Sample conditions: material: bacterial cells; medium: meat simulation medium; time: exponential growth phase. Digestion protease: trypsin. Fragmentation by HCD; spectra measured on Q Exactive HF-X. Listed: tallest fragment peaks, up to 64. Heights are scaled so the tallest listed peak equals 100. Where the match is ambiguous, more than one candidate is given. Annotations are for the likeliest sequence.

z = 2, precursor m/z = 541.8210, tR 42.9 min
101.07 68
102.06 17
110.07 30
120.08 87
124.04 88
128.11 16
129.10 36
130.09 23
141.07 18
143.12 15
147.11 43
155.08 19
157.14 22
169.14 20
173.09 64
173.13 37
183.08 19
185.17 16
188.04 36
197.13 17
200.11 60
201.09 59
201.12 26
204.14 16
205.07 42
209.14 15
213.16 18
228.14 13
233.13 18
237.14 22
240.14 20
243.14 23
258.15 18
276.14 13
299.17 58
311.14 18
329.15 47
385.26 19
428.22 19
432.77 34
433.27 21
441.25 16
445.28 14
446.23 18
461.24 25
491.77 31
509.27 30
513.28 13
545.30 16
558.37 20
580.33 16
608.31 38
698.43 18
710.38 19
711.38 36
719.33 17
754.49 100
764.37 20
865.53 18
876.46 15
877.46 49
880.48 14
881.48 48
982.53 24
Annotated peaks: 101.07 is imm. Q, 102.06 is imm. E, 129.10 is y_1-H2O, 130.09 is y_1-NH3, 147.11 is y_1, 173.09 is a_2, 183.08 is b_2-H2O, 201.09 is b_2, 299.17 is int. LNA, 311.14 is b_3-H2O, 329.15 is b_3, 433.27 is y_8-NH3 2+, 445.28 is y_4, 558.37 is y_5, 754.49 is y_7, 865.53 is y_8-NH3
Peptide matches:
#1 AEQPVLNALK	99%
Mods: none; Elemental formula: C48H83N13O15; Monoisotopic mass: 1081.6132 Da; Error: +13.2 ppm; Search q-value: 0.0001; Order not fixed by the main ion series: A1-E2, P4-V5, N7-L9